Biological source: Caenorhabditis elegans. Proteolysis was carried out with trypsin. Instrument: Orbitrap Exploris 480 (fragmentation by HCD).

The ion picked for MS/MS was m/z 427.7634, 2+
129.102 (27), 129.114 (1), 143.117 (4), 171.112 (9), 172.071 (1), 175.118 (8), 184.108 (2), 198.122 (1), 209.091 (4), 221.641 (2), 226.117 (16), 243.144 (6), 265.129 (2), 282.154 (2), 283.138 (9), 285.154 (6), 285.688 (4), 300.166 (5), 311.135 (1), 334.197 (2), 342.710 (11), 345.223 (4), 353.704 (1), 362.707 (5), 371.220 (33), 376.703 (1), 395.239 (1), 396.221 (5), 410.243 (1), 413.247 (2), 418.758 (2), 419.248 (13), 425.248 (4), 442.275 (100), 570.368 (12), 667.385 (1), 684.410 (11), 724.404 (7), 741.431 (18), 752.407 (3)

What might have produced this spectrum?
LGNKPGLR, 0.99

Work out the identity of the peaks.
Imm-R: 129.11
a2: 143.12
b2: 171.11
GN internal: 172.07
y1: 175.12
b4-H2O²⁺: 198.12
y4²⁺: 221.64
NK internal: 243.14
b3: 285.15
y5²⁺: 285.69
GNK internal: 300.17
y6-NH3²⁺: 334.20
y6²⁺: 342.71
y3: 345.22
y7-NH3²⁺: 362.71
y7²⁺: 371.22
b4-H2O: 395.24
b4-NH3: 396.22
b4: 413.25
p-H2O²⁺: 418.76
p-NH3²⁺: 419.25
y4-NH3: 425.25
y4: 442.28
y5: 570.37
y6-NH3: 667.39
y6: 684.41
y7-NH3: 724.40
y7: 741.43